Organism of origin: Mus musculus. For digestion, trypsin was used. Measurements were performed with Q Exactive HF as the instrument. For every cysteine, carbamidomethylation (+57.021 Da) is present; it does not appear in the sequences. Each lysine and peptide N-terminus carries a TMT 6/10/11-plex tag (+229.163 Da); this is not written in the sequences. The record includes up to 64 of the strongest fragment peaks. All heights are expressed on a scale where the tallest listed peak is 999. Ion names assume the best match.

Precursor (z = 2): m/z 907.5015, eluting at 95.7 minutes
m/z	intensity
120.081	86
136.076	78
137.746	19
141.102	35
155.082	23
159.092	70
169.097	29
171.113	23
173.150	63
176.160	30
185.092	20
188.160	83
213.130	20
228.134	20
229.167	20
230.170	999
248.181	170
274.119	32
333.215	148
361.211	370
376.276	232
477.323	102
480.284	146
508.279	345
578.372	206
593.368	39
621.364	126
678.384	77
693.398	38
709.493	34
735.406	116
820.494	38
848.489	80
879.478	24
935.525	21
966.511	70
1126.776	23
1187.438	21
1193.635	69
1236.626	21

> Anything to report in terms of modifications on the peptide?
None.

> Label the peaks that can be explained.
m/z 376.28: y1
m/z 477.32: y2
m/z 578.37: y3
m/z 693.40: y4
m/z 879.48: y5
m/z 966.51: y6
m/z 1193.64: y9
m/z 361.21: b1
m/z 508.28: b2
m/z 621.36: b3
m/z 678.38: b4
m/z 735.41: b5
m/z 848.49: b6
m/z 935.53: b7
m/z 1236.63: b9
m/z 333.22: a1
m/z 480.28: a2
m/z 593.37: a3
m/z 820.49: a6
m/z 171.11: int. IG
m/z 228.13: int. IGG
m/z 274.12: int. SW
m/z 120.08: immonium F
m/z 159.09: immonium W
m/z 230.17: tag ion

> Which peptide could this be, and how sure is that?
1. MFIGGLSWDTTK: 0.99